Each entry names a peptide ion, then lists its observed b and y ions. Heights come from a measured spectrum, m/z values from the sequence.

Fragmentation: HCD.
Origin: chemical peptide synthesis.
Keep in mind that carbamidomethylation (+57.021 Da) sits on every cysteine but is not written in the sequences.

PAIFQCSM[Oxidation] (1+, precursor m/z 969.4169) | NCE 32
166.053	25	y1
169.097	88	b2
253.085	30	y2
282.181	100	b3
413.116	61	y3
429.250	39	b4
541.174	18	y4
557.308	39	b5
688.243	19	y5
717.339	13	b6
801.327	4	y6
804.371	8	b7

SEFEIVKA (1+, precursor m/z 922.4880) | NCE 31
217.082	25	b2
218.150	24	y2
317.218	16	y3
364.150	44	b3
430.302	8	y4
493.193	100	b4
559.345	4	y5
606.277	35	b5
705.345	7	b6
706.413	6	y6

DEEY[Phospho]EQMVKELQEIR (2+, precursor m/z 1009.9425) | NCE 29
175.119	23	y1
245.077	23	b2
288.203	39	y2
374.119	31	b3
417.246	16	y3
545.304	30	y4
617.149	37	b4
658.388	38	y5
746.192	21	b5
787.431	70	y6
823.386	34	y12^2
874.250	28	b6
915.526	100	y7
1014.594	57	y8
1145.635	67	y9
1273.693	30	y10

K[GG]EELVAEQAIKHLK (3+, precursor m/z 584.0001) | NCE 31
147.113	41	y1
260.197	19	y2
319.721	6	y5^2
355.240	6	y6^2
372.188	21	b2
397.256	38	y3
419.269	20	y7^2
457.235	7	b7^2
483.790	15	y8^2
501.230	14	b3
519.309	37	y9^2
525.351	34	y4
556.783	4	b9^2
568.843	23	y10^2
613.325	5	b10^2
614.314	30	b4
625.385	31	y11^2
638.435	33	y5
689.906	100	y12^2
709.472	52	y6
713.383	45	b5
745.902	20	b12^2
754.428	61	y13^2
784.420	42	b6
802.444	14	b13^2
837.531	27	y7
913.463	23	b7
966.573	16	y8
1037.610	28	y9
1112.558	9	b9
1136.679	5	y10

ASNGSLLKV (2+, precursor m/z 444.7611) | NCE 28
118.086	26	y1
159.076	57	b2
246.181	68	y2
330.141	6	b4
359.265	26	y3
365.727	9	y7^2
409.243	9	y8^2
472.349	19	y4
530.257	2	b6
559.381	21	y5
616.403	98	y6
643.341	4	b7
730.446	100	y7
771.436	4	b8
817.478	45	y8

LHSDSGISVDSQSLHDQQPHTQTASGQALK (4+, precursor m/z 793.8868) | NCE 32
147.113	18	y1
227.108	2	b4^2
251.150	100	b2
260.197	10	y2
299.135	5	b6^2
331.234	5	y3
338.182	35	b3
453.209	5	b4
516.314	2	y5
540.241	10	b5
571.302	5	y11^2
582.955	8	y16^3
597.263	10	b6
603.346	2	y6
619.828	15	y12^2
620.650	5	y17^3
674.383	8	y7
710.347	12	b7
721.358	12	y20^3
747.887	2	y14^2
759.700	2	y21^3
775.431	10	y8
797.379	8	b8
805.400	12	y15^2
821.733	12	y23^3
839.887	5	b16^2
857.400	5	b24^3
873.930	22	y16^2
878.435	10	y25^3
896.447	5	b9
903.489	8	y9
905.418	5	b26^3
907.446	5	y26^3
930.472	8	y17^2
945.788	8	y27^3
967.946	5	b18^2
971.783	5	b28^3
973.988	10	y18^2
974.799	18	y28^3
1004.537	15	y10
1009.478	5	b29^3
1011.474	8	b10
1016.472	5	b19^2
1020.485	2	y29^3
1038.017	2	y19^2
1081.533	10	y20^2
1098.506	5	b11
1139.046	15	y21^2
1188.581	5	y22^2
1232.097	12	y23^2
1238.649	12	y12

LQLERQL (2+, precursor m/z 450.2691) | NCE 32
132.102	2	y1
242.150	23	b2
260.160	1	y2
384.722	14	b6^2
416.262	10	y3
545.304	30	y4
640.378	2	b5
658.388	100	y5
768.436	4	b6
786.447	21	y6

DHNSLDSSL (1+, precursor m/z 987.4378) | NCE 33
253.093	100	b2
367.136	62	b3
454.168	43	b4
567.252	22	b5
682.279	30	b6
769.311	8	b7

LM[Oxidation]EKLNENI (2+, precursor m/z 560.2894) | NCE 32
132.102	78	y1
246.145	50	y2
261.127	97	b2
373.199	5	b6^2
375.187	7	y3
390.169	48	b3
430.230	14	y7^2
437.721	41	b7^2
489.230	7	y4
494.742	41	b8^2
503.747	5	y8^2
518.264	43	b4
602.314	7	y5
631.348	55	b5
745.391	50	b6
859.452	100	y7
874.434	81	b7
988.477	57	b8
1006.487	38	y8

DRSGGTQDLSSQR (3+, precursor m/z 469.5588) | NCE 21
175.119	3	y1
239.124	3	y4^2
272.135	2	b2
287.633	5	b6^2
295.666	7	y5^2
303.178	3	y2
351.662	8	b7^2
353.180	2	y6^2
390.210	23	y3
409.175	33	b8^2
416.189	2	b4
417.209	4	y7^2
465.717	10	b9^2
473.210	6	b5
477.242	100	y4
509.233	6	b10^2
574.258	17	b6
590.326	21	y5
702.317	8	b7
705.353	39	y6
817.344	45	b8
833.411	2	y7
930.428	2	b9

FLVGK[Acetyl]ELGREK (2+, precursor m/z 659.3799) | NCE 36
147.113	23	y1
261.160	57	b2
451.259	3	y7^2
479.769	17	y8^2
489.278	21	y4
529.304	23	y9^2
602.362	23	y5
731.405	27	y6
901.510	13	y7
958.532	100	y8
1057.600	66	y9

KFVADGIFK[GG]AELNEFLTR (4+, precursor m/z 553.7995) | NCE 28
175.119	9	y1
195.129	2	y3^2
268.663	10	y4^2
276.167	44	y2
281.155	2	b5^2
309.666	3	b6^2
333.184	2	y5^2
366.208	2	b7^2
375.239	14	b3
389.251	100	y3
390.206	15	y6^2
446.276	11	b4
446.748	3	y7^2
511.269	1	y8^2
532.291	1	y12^3
536.319	87	y4
546.788	4	y9^2
559.626	2	b14^3
560.811	7	b9^2
561.303	19	b5
596.330	4	b10^2
618.325	98	b6
660.851	13	b11^2
665.362	44	y5
667.857	34	y10^2
717.393	13	b12^2
731.409	74	b7
741.391	91	y11^2
774.414	11	b13^2
779.405	25	y6
838.936	16	b14^2
878.477	15	b8
892.489	9	y7
912.470	2	b15^2
1021.531	9	y8
1092.568	20	y9
1120.615	3	b9
1191.652	2	b10

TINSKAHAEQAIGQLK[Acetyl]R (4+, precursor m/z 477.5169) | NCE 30
175.119	13	y1
215.139	29	b2
229.658	5	y3^2
322.198	5	y5^2
329.182	3	b3
345.224	28	y2
360.853	5	b10^3
412.225	1	b8^2
416.214	1	b4
458.309	54	y3
476.746	7	b9^2
540.775	42	b10^2
576.294	59	b11^2
586.367	17	y4
615.346	3	b6
632.836	7	b12^2
643.389	100	y5
661.347	3	b13^2
725.376	4	b14^2
756.473	4	y6
952.485	2	b9

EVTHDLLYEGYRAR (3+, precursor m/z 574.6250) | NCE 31
175.119	6	y1
229.118	13	b2
246.156	2	y2
311.675	25	y5^2
330.166	1	b3
376.196	2	y6^2
457.728	9	y7^2
467.225	4	b4
514.270	17	y8^2
570.812	50	y9^2
582.252	3	b5
622.342	4	y5
628.325	100	y10^2
695.336	3	b6
696.855	53	y11^2
738.859	6	b12^2
747.378	85	y12^2
751.385	1	y6
774.378	1	b13^2
796.913	3	y13^2
808.420	3	b7
914.448	1	y7